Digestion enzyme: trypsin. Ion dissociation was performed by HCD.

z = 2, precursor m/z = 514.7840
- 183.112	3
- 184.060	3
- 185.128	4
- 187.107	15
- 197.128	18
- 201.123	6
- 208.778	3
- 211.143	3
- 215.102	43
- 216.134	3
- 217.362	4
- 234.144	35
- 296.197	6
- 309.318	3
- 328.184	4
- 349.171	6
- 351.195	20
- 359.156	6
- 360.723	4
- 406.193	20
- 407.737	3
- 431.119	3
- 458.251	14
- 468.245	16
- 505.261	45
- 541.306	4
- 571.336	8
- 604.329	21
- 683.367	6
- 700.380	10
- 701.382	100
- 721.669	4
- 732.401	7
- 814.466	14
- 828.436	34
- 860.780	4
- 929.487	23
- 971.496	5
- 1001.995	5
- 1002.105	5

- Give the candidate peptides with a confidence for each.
  VDLPVVGDSK
How sure: 99%
Next best: none close

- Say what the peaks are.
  [(187.11, "a_2"), (197.13, "int. PV"), (211.14, "int. LP"), (215.10, "b_2"), (216.13, "y_2-H2O"), (234.14, "y_2"), (296.20, "int. PVV"), (328.18, "b_3"), (349.17, "y_3"), (351.20, "y_7 2+"), (359.16, "int. VGDS"), (406.19, "y_4"), (407.74, "y_8 2+"), (468.25, "int. PVVGD"), (505.26, "y_5"), (604.33, "y_6"), (683.37, "y_7-H2O"), (701.38, "y_7"), (814.47, "y_8"), (929.49, "y_9")]
Likely co-fragmented peptide: VTGAEIPWR, 2+, precursor 514.78. Ions: b_2 201.12, y_3 458.25, y_4 571.34, y_5 700.38, y_7 828.44